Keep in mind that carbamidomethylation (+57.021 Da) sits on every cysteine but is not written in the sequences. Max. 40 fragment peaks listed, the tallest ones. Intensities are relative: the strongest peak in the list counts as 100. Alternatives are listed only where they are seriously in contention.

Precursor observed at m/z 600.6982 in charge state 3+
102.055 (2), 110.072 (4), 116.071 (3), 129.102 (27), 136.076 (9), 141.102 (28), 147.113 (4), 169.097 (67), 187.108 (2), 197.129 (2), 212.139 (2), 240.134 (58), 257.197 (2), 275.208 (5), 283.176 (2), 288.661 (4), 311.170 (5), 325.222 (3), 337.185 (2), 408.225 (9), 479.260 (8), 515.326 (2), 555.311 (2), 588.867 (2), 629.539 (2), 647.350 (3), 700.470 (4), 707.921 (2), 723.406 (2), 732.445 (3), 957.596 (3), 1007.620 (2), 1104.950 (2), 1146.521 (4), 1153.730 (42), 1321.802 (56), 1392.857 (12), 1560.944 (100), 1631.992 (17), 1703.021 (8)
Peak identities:
102.055,imm(E)
129.102,y1-H2O
141.102,a2
147.113,y1
169.097,b2
197.129,int PV
212.139,a3
240.134,b3
257.197,y2-H2O
275.208,y2
311.170,int AAPA
325.222,int PVK
337.185,b4
408.225,b5
479.260,b6
555.311,int PVEKT
647.350,b8
700.470,y6
732.445,y14²⁺
1153.730,y10
1392.857,y13
1560.944,y15
1631.992,y16
1703.021,y17
Plausible peptides:
1. PAAPAAPAPVEKTPVKKK [99%]
Elemental formula: C83H142N22O22 | Calculated mass: 1799.0669 Da | Mass error: +3.3 ppm | Backbone bonds with an ion: 10 of 17 | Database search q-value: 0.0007 | Species: Mus musculus | Neutral mass: 1799.073 Da | Residues the ladder does not order: P7-A8, P9-K12, T13-K16

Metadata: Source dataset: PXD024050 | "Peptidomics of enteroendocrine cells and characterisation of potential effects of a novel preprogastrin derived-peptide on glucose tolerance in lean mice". The sample material stems from Mus musculus. Protease: none. Instrument = Q Exactive.